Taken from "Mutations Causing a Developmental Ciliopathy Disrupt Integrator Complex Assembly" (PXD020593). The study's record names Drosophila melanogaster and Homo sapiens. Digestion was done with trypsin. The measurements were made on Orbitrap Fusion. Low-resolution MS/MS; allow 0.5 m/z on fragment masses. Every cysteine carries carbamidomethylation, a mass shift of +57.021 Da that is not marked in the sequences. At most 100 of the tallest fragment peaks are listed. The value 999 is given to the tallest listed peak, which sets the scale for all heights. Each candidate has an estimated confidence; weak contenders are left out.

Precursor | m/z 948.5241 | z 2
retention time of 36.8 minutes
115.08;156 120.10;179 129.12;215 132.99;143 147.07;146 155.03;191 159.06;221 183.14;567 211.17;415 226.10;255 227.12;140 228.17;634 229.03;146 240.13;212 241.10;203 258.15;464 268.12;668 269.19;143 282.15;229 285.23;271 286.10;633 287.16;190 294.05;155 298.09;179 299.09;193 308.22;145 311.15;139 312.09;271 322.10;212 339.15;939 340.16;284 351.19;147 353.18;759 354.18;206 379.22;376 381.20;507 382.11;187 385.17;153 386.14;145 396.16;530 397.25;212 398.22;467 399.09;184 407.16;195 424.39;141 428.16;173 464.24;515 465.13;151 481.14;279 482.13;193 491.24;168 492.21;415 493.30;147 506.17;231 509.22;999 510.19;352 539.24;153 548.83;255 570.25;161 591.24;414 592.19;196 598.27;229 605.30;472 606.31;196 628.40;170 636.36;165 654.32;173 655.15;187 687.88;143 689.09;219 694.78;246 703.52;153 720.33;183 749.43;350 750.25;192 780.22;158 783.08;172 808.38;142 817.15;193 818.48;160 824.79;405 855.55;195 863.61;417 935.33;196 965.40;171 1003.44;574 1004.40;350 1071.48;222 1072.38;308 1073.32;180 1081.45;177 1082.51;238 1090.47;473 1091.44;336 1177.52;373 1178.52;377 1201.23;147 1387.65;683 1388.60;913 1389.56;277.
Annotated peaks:
322.10  y2
506.17  y4
605.30  y5
720.33  y6
1003.44  y8
1090.47  y9
1177.52  y10
1387.65  y12
863.61  y15++
268.12  b3
381.20  b4
509.22  b5
606.31  b6
491.24  b5-H2O
492.21  b5-NH3
240.13  a3
353.18  a4
481.14  a5
120.10  Imm-F
159.06  Imm-W
382.11  b4 isotope
493.30  b5-NH3 isotope
510.19  b5 isotope
1004.40  y8 isotope
1091.44  y9 isotope
Best match: LGPLQPLSSPWDVAIFR
Probability correct: 99%
Also possible: none
PTMs: none
Chemical formula: C90H138N22O23
Monoisotopic mass: 1895.0305 Da
Intensity explained: 33%
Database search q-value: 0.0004
Protein's organism: Drosophila melanogaster